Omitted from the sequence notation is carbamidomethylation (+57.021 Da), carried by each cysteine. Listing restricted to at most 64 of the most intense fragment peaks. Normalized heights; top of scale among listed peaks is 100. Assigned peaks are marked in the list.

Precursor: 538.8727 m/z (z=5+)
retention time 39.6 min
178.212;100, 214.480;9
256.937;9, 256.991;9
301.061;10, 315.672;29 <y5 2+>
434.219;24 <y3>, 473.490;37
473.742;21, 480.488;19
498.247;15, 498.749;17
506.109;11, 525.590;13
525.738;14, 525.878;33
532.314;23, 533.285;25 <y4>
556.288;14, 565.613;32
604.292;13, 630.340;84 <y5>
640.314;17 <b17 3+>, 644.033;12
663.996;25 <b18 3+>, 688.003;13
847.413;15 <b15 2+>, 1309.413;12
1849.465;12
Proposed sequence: HTEK[GG]HASGGSTVHIHPQAAPVVCR
ID confidence: high
Chemical formula: C113H180N40O35S
Mass error: +0.6 ppm
Intensity explained: 33%
Taxon: Homo sapiens

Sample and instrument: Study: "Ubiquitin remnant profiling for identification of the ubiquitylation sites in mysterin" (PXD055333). Organism of origin: Homo sapiens. Recorded for this sample: strain: HEK293T; material: cells; genotype: mysterin RING finger mutant (H4014N) overexpression; extract: K-ε-GG ubiquitin remnant peptide enrichment. Enzymatic digestion was performed using trypsin. MS instrument: Orbitrap Fusion Lumos | fragmentation: HCD.